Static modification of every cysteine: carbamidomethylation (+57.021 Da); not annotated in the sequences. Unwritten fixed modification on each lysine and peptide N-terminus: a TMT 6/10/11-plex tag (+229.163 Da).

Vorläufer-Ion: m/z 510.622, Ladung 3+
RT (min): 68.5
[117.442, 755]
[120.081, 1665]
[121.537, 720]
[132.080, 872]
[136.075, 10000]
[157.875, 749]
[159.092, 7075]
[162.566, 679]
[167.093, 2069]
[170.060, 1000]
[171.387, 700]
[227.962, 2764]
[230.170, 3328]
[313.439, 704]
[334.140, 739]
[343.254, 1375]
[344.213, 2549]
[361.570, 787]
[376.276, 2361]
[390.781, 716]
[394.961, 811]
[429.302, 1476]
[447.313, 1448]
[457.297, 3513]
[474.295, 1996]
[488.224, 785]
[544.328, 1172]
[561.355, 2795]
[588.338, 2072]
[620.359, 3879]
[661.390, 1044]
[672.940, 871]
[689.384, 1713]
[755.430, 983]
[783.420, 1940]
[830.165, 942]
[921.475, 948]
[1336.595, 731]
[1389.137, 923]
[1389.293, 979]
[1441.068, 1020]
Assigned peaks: 376.276 = y1; 447.313 = y2; 561.355 = y3; 344.213 = b1; 457.297 = b2; 620.359 = b3; 783.420 = b4; 544.328 = y3-17; 429.302 = a2; 755.430 = a4; 136.075 = imm Y; 159.092 = imm W; 230.170 = tag ion
First choice: NIYYWNAK [99%]
Modified residues: only the fixed ones; Chemical formula: C68[13C]8H110N14[15N]2O17; Calculated mass: 1528.8444 Da; Share of listed intensity explained: 58%; Bond coverage: 7 of 7; From protein: Phospholipase A2 activating protein homolog (Plap, Q9GUB1); Neutral mass: 1528.844 Da; Order taken from the database: none

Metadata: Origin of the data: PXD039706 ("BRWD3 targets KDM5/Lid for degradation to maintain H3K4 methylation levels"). The sample was sourced from Drosophila melanogaster. Recorded for this sample: material: embryos; time: 18-24 h after egg laying; extract: anti-HA immunoprecipitation; mixed conditions: BRWD3-HA IP and Oregon-R control IP, 3 replicates each. Protease used: trypsin. Instrument and fragmentation method: Orbitrap Fusion, HCD.